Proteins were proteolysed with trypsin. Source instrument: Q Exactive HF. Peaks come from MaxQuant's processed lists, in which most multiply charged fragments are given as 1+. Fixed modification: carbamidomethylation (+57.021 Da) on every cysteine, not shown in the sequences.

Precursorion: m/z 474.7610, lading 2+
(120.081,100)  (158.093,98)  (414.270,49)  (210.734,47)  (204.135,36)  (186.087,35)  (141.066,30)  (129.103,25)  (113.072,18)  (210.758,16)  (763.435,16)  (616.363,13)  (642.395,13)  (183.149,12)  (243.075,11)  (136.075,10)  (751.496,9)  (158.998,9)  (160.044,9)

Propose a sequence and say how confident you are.
NAFTTPIGK (very strong)

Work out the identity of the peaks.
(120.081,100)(imm F)  (158.093,98)(a2)  (414.270,49)(y4)  (210.734,47)(unassigned)  (204.135,36)(y2)  (186.087,35)(b2)  (141.066,30)(unassigned)  (129.103,25)(y1-H2O)  (113.072,18)(unassigned)  (210.758,16)(unassigned)  (763.435,16)(y7)  (616.363,13)(y6)  (642.395,13)(unassigned)  (183.149,12)(unassigned)  (243.075,11)(unassigned)  (136.075,10)(unassigned)  (751.496,9)(unassigned)  (158.998,9)(unassigned)  (160.044,9)(unassigned)

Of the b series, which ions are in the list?
b2.